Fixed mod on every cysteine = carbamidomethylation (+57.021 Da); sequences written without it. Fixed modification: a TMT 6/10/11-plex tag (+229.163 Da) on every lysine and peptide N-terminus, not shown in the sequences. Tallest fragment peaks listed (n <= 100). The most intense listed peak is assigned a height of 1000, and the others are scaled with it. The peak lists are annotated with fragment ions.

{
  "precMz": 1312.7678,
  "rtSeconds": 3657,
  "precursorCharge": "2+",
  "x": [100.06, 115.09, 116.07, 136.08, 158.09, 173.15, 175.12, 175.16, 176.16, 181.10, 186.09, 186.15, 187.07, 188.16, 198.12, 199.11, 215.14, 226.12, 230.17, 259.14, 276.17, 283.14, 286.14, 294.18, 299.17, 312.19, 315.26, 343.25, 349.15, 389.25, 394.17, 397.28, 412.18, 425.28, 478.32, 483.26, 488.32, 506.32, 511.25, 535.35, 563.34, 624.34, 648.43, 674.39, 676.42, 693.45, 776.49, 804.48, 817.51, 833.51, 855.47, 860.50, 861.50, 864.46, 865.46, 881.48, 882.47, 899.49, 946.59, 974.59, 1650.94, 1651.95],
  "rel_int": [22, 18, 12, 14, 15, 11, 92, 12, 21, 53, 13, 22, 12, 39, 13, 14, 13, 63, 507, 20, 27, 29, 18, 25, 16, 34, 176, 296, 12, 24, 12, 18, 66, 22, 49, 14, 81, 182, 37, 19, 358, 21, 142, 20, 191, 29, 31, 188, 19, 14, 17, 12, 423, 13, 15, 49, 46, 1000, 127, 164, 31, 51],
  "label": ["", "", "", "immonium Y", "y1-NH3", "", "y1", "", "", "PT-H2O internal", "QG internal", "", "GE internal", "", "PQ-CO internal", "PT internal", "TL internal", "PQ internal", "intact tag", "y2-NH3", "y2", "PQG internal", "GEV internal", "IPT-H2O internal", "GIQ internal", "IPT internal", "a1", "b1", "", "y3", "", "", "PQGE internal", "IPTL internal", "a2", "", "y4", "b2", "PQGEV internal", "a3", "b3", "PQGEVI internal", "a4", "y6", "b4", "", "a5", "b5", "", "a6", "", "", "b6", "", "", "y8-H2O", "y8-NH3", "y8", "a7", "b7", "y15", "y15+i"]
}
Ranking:
- LYGIQGIPTLIVLDPQGEVITR: very strong, 99%
Mods: only the fixed ones; Calculated monoisotopic mass: 2623.5152 Da; Precursor error: +2.2 ppm; Matched intensity: 94%; Cleavages seen: 13 of 21; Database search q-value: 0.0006; Protein: Nucleoredoxin (Nxn, P97346); Organism: Mus musculus; Residues whose order the peaks leave open: P8-D14, P15-Q16, G17-E18

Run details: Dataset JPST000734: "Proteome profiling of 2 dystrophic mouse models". Sampled organism(s): Mus musculus. Conditions of this sample: strain: C57BL/6 background; material: tibialis anterior muscle; health: mixed: healthy and Duchenne muscular dystrophy models; time: 16 weeks of age; multiplexed genotypes: wild type, mdx, mdx52 (3 mice each); fraction: IEF fraction 39. Cleavage enzyme: trypsin. The fragmentation method was HCD, and the measurements were made on Q Exactive.